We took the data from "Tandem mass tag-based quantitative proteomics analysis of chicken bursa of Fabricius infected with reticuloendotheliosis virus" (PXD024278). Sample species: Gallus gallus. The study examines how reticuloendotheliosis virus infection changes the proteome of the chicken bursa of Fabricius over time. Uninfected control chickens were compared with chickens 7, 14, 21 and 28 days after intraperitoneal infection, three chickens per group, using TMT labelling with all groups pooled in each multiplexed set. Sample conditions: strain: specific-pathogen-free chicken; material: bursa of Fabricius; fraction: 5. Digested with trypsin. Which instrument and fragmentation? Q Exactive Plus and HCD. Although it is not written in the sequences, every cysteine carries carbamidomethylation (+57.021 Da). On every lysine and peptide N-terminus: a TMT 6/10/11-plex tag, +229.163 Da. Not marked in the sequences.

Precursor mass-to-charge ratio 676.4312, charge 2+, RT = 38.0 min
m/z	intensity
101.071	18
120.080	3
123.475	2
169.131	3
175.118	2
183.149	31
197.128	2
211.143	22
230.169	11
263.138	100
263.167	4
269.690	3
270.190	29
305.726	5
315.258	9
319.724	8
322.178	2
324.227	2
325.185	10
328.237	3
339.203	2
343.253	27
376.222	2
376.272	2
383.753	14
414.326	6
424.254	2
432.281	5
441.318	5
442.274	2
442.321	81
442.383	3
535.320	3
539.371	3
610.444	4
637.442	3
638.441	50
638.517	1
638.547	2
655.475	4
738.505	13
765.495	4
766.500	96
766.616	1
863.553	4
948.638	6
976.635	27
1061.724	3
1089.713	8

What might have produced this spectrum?
IVPVQPLIPF - 0.99

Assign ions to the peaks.
101.071,imm. Q
120.080,imm. F
169.131,VP-CO internal
183.149,PL-CO internal
197.128,VP internal
211.143,PL internal
230.169,whole tag
263.138,y2
315.258,a1
324.227,PLI internal
325.185,PVQ internal
339.203,QPL internal
343.253,b1
376.222,y3
414.326,a2
424.254,VPVQ internal
442.321,b2
535.320,PVQPL internal
539.371,b3
610.444,a4
638.441,b4
738.505,a5
766.500,b5
863.553,b6
948.638,a7
976.635,b7
1061.724,a8
1089.713,b8

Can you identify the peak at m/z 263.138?
m/z 263.138 is due to y2, that is, the last 2 residues (PF), charge 1+.

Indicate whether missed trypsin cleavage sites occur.
No missed sites.